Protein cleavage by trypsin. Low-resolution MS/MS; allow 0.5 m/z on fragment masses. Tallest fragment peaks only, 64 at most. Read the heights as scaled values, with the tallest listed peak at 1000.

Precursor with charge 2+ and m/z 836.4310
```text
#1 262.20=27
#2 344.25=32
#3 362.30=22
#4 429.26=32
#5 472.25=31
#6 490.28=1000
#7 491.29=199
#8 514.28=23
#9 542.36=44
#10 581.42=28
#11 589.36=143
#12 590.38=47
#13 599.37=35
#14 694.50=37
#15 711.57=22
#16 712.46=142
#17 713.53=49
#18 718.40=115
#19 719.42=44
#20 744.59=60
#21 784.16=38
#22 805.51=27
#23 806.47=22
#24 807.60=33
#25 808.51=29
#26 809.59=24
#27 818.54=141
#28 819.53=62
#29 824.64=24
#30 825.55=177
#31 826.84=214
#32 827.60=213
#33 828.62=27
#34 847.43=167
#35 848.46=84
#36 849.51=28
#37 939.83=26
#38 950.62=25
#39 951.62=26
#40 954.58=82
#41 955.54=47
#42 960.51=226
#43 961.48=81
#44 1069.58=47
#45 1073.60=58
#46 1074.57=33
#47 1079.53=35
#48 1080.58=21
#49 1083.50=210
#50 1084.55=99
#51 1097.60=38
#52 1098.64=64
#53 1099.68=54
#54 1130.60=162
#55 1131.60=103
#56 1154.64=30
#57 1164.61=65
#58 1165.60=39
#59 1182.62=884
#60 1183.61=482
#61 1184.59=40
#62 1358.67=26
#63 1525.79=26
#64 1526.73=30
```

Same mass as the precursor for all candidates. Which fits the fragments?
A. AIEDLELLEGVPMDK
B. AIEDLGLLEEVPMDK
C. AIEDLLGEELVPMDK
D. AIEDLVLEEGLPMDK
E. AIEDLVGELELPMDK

Answer: B
Matched b and y fragment ions: 12 for A, 19 for B, 13 for C, 10 for D and 11 for E.

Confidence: 0.99
Assignments: 262.20 -> y2+, 429.26 -> b4+, 472.25 -> y4-H2O+, 490.28 -> y4+, 491.29 -> y4+ iso1, 514.28 -> a5+, 542.36 -> b5+, 581.42 -> b6-H2O+, 589.36 -> y5+, 590.38 -> y5+ iso1, 599.37 -> b6+, 694.50 -> b7-H2O+, 712.46 -> b7+, 713.53 -> b7+ iso1, 718.40 -> y6+, 719.42 -> y6+ iso1, 744.59 -> y13++, 807.60 -> b8-H2O+, 825.55 -> b8+, 847.43 -> y7+, 848.46 -> y7+ iso1, 954.58 -> b9+, 955.54 -> b9+ iso1, 960.51 -> y8+, 961.48 -> y8+ iso1, 1073.60 -> y9+, 1074.57 -> y9+ iso1, 1083.50 -> b10+, 1084.55 -> b10+ iso1, 1130.60 -> y10+, 1131.60 -> y10+ iso1, 1154.64 -> a11+, 1164.61 -> b11-H2O+, 1165.60 -> b11-H2O+ iso1, 1182.62 -> b11+, 1183.61 -> b11+ iso1, 1358.67 -> y12+, 1525.79 -> b14+, 1526.73 -> b14+ iso1